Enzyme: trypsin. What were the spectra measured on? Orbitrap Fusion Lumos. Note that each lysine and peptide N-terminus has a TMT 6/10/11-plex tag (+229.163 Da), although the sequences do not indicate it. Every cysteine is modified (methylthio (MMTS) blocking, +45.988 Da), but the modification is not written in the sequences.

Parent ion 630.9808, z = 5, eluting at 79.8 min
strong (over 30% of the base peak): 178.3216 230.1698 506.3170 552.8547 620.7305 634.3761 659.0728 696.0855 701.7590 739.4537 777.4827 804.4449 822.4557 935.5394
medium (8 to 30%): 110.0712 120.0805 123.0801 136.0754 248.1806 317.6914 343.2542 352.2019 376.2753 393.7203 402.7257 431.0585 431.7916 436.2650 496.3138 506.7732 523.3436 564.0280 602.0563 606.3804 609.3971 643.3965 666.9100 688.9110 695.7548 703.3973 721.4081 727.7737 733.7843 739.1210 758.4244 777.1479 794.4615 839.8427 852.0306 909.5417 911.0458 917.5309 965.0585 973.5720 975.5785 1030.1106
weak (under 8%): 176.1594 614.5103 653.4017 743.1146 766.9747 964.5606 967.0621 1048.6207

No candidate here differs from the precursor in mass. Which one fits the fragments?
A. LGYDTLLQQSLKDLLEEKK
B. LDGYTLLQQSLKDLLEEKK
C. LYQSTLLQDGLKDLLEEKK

C.

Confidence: 0.99
Annotated peaks: 136.0754: imm Y; 230.1698: intact tag; 343.2542: b1; 376.2753: y1; 431.7916: y3++; 496.3138: y4++; 506.3170: b2; 552.8547: y5++; 564.0280: y8+++; 606.3804: a3; 609.3971: y6++; 620.7305: y10+++; 634.3761: b3; 643.3965: DGLK internal; 659.0728: y11+++; 666.9100: y7++; 701.7590: y12+++; 703.3973: b4-H2O; 721.4081: b4; 739.4537: y13+++; 777.1479: y14+++; 777.4827: y14+++ isotope; 794.4615: a5; 804.4449: b5-H2O; 822.4557: b5; 839.8427: y16+++; 917.5309: b6-H2O; 935.5394: b6; 1048.6207: b7